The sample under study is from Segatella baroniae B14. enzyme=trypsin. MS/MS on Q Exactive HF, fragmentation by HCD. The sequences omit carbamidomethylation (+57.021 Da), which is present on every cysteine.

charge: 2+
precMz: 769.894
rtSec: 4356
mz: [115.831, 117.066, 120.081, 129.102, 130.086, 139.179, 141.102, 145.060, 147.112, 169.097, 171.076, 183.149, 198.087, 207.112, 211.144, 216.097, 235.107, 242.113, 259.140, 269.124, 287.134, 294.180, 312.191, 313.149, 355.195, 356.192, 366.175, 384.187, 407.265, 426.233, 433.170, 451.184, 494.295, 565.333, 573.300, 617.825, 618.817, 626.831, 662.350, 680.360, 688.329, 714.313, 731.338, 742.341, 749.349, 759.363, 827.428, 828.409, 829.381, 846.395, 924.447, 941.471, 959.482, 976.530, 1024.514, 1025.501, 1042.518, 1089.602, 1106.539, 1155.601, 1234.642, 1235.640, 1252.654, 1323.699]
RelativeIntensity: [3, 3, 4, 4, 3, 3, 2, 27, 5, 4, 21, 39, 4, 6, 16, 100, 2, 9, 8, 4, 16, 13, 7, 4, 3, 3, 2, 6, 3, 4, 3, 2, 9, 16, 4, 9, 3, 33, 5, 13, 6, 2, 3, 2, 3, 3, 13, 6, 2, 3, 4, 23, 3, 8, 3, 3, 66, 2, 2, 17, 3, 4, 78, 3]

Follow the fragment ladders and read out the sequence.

The precursor appears at m/z 769.894 with charge 2+; its neutral mass is 1537.773 Da.

y ladder, read from the C-terminal end, beginning with water plus a proton (19.018):
y1 147.112: +128.094 = K
y2 294.180: +147.068 = F
y3 407.265: +113.085 = L/I
y4 494.295: +87.030 = S
y5 565.333: +71.038 = A
y6 680.360: +115.027 = D
y7 827.428: +147.068 = F
y8 941.471: +114.043 = N
y9 1042.518: +101.047 = T
y10 1155.601: +113.083 = L/I
y11 1252.654: +97.053 = P
y12 1323.699: +71.045 = A
MH+ exceeds the last y ion by 215.08, corresponding to a gap, perhaps N + T, or Q + S

The b series is read from the N-terminus and starts from a proton (1.007):
b2 145.060: +144.053 = a gap, perhaps G + S
b3 216.097: +71.037 = A
b4 287.134: +71.037 = A
b5 384.187: +97.053 = P

These steps get as far as [gap 144.053]AAPLTNFDASLFK, leaving the gaps open. Leu and Ile weigh the same, so both are written L.

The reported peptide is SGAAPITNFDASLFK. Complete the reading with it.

SG accounts for the 144.053 gap (calc. 144.053).
Total: 1537.778 Da calculated, 1537.773 Da from the precursor.

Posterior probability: 99%
Assignments: {"b3": 216.097, "y11": 1252.654, "y9": 1042.518, "PI-CO internal": 183.149, "y11^2": 626.831, "b2": 145.060, "y8": 941.471, "y10": 1155.601, "PI internal": 211.144, "b4": 287.134, "y5": 565.333, "y7": 827.428, "y2": 294.180, "y6": 680.360, "y11-H2O^2": 617.825, "y4": 494.295, "a4": 259.140, "PIT internal": 312.191, "PITNFD internal": 688.329, "b5": 384.187, "y1": 147.112, "y12^2": 662.350, "AP internal": 169.097, "PITN internal": 426.233, "b4-H2O": 269.124, "y11-H2O 13C": 1235.640, "immonium F": 120.081, "y8-NH3": 924.447, "y1-H2O": 129.102, "PITNF internal": 573.300, "b3-H2O": 198.087, "y3": 407.265, "a2": 117.066, "y11-H2O": 1234.642, "y1-NH3": 130.086, "y12": 1323.699, "y9-NH3": 1025.501, "y9-H2O": 1024.514, "a5": 356.192, "AP-CO internal": 141.102, "b5-H2O": 366.175}